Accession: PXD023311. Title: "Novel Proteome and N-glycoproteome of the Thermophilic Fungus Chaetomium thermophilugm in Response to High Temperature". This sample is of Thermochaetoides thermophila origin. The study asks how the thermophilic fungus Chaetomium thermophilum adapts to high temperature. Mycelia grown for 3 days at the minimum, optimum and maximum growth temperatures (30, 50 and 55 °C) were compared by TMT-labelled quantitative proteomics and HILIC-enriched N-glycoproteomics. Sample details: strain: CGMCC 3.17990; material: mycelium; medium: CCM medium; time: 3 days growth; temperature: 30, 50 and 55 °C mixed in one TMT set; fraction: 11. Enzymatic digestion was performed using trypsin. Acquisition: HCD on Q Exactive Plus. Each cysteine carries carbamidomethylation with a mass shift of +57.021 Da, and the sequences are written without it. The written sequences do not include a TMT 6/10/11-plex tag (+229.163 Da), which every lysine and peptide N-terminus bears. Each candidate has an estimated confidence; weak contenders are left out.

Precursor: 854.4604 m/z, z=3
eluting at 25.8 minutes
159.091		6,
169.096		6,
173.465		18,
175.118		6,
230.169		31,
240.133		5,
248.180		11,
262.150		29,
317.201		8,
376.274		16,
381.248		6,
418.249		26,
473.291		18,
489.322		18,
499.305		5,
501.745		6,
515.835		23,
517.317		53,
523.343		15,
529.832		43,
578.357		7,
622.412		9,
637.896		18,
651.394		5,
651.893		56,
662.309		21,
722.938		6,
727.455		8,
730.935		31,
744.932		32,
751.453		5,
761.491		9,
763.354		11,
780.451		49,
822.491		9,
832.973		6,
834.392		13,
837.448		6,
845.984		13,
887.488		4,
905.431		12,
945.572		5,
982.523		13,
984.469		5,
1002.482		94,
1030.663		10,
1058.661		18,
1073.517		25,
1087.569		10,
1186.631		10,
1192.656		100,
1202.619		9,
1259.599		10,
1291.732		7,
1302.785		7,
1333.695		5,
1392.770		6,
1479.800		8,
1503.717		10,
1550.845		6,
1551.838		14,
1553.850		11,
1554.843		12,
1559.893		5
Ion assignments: 175.118 = y1 +R, 262.150 = y2 +S, 662.309 = y6, 763.354 = y7 +T, 834.392 = y8 +A, 905.431 = y9 +A, 1002.482 = y10 +P, 501.745 = y10^2, 1073.517 = y11 +A, 1259.599 = y12 +W, 1503.717 = y14 +PF, 317.201 = b1 +S, 761.491 = b3 +SK, 381.248 = b3^2, 945.572 = b5 +PS, 473.291 = b5^2, 1058.661 = b6 +L, 529.832 = b6^2, 578.357 = b7^2 +P, 1302.785 = b8 +F, 651.893 = b8^2, 744.932 = b9^2 +W, 1559.893 = b10 +A, 780.451 = b10^2, 984.469 = y10-18, 1030.663 = a6, 169.096 = AP internal, 240.133 = APA internal, 159.091 = imm. W, 230.169 = cleaved tag
Proposed peptide: SSKPSLPFWAPAATPSTDSR (99%)
PTMs: only the fixed ones
Monoisotopic mass: 2560.3691 Da
Mass error: -3.8 ppm
Matched intensity: 52%
Backbone bonds with an ion: 14 of 19
Source protein: RING-type domain-containing protein (CTHT_0026000, G0S6A0)
Taxon: Chaetomium thermophilum
Precursor neutral mass: 2560.359 Da
Stretches of unproven order: S2-K3, P4-S5, P15-D18